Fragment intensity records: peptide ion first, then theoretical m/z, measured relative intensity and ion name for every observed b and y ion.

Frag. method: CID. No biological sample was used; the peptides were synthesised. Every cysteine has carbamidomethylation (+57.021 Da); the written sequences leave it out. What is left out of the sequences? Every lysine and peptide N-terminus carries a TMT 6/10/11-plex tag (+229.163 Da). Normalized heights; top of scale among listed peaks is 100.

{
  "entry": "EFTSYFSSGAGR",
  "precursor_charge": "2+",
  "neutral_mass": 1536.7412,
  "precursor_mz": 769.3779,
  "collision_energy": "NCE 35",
  "ms2": [[1179.543, 100, "y11"], [1032.474, 65, "y10"], [857.424, 63, "b5"], [359.213, 54, "b1"], [931.427, 54, "y9"], [1004.493, 54, "b6"], [694.361, 36, "b4"], [506.281, 33, "b2"], [681.331, 32, "y7"], [1091.525, 25, "b7"], [1363.637, 24, "b11"], [607.329, 23, "b3"], [844.395, 23, "y8"], [534.263, 18, "y6"], [1306.615, 18, "b10"], [1235.578, 13, "b9"], [360.199, 12, "y4"], [447.231, 9, "y5"], [1178.557, 8, "b8"], [516.741, 7, "y10 2+"], [590.275, 3, "y11 2+"], [303.178, 2, "y3"]]
}

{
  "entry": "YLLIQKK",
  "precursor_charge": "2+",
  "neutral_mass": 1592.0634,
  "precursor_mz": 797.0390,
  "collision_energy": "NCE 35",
  "ms2": [[619.402, 100, "b3"], [974.676, 99, "y4"], [861.592, 96, "y3"], [732.486, 94, "b4"], [733.534, 83, "y2"], [1087.760, 80, "y5"], [506.318, 78, "b2"], [393.234, 56, "b1"], [1200.844, 53, "y6"], [600.926, 41, "y6 2+"], [860.544, 38, "b5"], [376.276, 34, "y1"], [609.405, 28, "b6 2+"], [1217.802, 25, "b6"], [544.384, 15, "y5 2+"], [487.842, 9, "y4 2+"]]
}

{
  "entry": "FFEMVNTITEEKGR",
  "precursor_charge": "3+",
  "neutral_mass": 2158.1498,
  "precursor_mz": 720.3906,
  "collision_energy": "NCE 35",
  "ms2": [[891.966, 100, "y13 2+"], [883.459, 73, "b5"], [993.026, 70, "b13 2+"], [784.390, 69, "b4"], [653.350, 63, "b3"], [948.531, 61, "y6"], [753.911, 34, "y11 2+"], [688.391, 33, "y10 2+"], [818.432, 31, "y12 2+"], [377.239, 25, "b1"], [638.857, 25, "y9 2+"], [997.501, 24, "b6"], [295.203, 22, "y3 2+"], [359.724, 21, "y4 2+"], [1098.549, 18, "b7"], [847.484, 16, "y5"], [964.516, 16, "b12 2+"], [524.307, 15, "b2"], [589.398, 15, "y3"], [1061.615, 15, "y7"], [1276.706, 13, "y9"], [474.769, 12, "y6 2+"], [531.311, 12, "y7 2+"], [1162.663, 10, "y8"], [581.835, 7, "y8 2+"], [1211.633, 6, "b8"], [1375.774, 4, "y10"], [1441.724, 4, "b10"], [1570.766, 4, "b11"], [424.245, 3, "y5 2+"], [1312.681, 3, "b9"], [232.140, 1, "y2"]]
}

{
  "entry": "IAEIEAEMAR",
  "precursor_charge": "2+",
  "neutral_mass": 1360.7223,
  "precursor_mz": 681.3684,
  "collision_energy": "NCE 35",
  "ms2": [[1019.483, 100, "y9"], [985.540, 82, "b7"], [785.461, 77, "b5"], [577.276, 65, "y5"], [543.334, 48, "b3"], [819.403, 47, "y7"], [377.197, 37, "y3"], [343.254, 33, "b1"], [948.445, 28, "y8"], [656.418, 27, "b4"], [856.498, 26, "b6"], [1187.618, 23, "b9"], [1116.581, 21, "b8"], [414.291, 17, "b2"], [706.319, 15, "y6"], [506.239, 4, "y4"], [246.156, 1, "y2"]]
}